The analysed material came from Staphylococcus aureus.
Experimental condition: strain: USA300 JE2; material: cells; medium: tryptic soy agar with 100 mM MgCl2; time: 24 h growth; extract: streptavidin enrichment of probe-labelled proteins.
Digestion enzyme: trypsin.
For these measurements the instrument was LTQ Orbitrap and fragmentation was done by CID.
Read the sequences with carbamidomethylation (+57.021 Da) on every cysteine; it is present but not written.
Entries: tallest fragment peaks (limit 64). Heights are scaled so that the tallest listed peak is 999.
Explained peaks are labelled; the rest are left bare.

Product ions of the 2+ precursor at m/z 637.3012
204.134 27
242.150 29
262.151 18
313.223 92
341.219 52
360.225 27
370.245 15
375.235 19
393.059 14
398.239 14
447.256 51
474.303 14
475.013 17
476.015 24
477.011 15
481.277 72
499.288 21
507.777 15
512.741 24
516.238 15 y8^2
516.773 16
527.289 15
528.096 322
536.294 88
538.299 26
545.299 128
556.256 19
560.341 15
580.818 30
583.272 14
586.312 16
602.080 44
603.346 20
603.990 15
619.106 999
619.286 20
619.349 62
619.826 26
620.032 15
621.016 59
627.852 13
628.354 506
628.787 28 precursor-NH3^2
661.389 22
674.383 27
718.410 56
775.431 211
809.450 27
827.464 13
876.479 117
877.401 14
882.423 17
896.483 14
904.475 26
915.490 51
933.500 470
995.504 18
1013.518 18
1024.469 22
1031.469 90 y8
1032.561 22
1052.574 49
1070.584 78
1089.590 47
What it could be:
1. LEYYNESDLK - 60%
Precursor neutral mass: 1272.588 Da